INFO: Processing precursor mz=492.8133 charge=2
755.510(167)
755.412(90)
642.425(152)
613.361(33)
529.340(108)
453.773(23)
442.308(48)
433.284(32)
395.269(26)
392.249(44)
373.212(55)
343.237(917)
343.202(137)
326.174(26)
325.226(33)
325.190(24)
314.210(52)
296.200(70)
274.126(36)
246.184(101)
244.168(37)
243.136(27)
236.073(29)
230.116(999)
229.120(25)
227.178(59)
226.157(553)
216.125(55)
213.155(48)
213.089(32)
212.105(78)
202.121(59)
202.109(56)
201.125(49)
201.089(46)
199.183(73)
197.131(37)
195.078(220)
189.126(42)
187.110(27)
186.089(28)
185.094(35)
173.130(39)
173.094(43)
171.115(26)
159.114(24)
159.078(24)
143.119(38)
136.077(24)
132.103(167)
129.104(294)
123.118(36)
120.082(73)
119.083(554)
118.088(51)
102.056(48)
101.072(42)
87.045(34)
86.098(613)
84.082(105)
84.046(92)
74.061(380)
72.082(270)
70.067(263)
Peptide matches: {"TQILSVPKV": "high, 99%"}
Mods: none; Molecular formula: C45H81N11O13; Monoisotopic mass: 983.6015 Da; Precursor mass error: +10.7 ppm; Bond coverage: 7 of 8; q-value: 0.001; Species: Homo sapiens; Measured neutral mass: 983.612 Da; Residues whose order the peaks leave open: T1-Q2
Assigned peaks:
755.510(167) "y7"
755.412(90) "?"
642.425(152) "y6"
613.361(33) "?"
529.340(108) "y5"
453.773(23) "?"
442.308(48) "y4"
433.284(32) "y8-H2O++"
395.269(26) "?"
392.249(44) "?"
373.212(55) "?"
343.237(917) "y3"
343.202(137) "b3"
326.174(26) "b3-NH3"
325.226(33) "y3-H2O"
325.190(24) "b3-H2O"
314.210(52) "internal-ILS"
296.200(70) "internal-ILS-H2O"
274.126(36) "?"
246.184(101) "y2"
244.168(37) "?"
243.136(27) "?"
236.073(29) "?"
230.116(999) "b2"
229.120(25) "?"
227.178(59) "internal-IL"
226.157(553) "internal-PK"
216.125(55) "?"
213.155(48) "?"
213.089(32) "b2-NH3"
212.105(78) "b2-H2O"
202.121(59) "a2"
202.109(56) "?"
201.125(49) "internal-LS"
201.089(46) "?"
199.183(73) "internal-IL-CO"
197.131(37) "internal-VP"
195.078(220) "?"
189.126(42) "?"
187.110(27) "internal-SV"
186.089(28) "?"
185.094(35) "?"
173.130(39) "internal-LS-CO"
173.094(43) "?"
171.115(26) "?"
159.114(24) "internal-SV-CO"
159.078(24) "?"
143.119(38) "?"
136.077(24) "?"
132.103(167) "?"
129.104(294) "?"
123.118(36) "?"
120.082(73) "?"
119.083(554) "?"
118.088(51) "y1"
102.056(48) "?"
101.072(42) "immonium Q"
87.045(34) "?"
86.098(613) "immonium L/I"
84.082(105) "immonium K-NH3"
84.046(92) "immonium Q-NH3"
74.061(380) "a1"
72.082(270) "immonium V"
70.067(263) "immonium P"

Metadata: Material from Homo sapiens was analysed. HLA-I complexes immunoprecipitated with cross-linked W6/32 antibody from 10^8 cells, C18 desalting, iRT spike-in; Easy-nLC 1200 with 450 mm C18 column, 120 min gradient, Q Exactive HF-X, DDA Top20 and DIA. Recorded for this sample: strain: HAP1; material: cultured cells; extract: HLA class I immunopeptides (W6/32 immunoprecipitation). The samples were not digested with a protease. Fragmentation by HCD.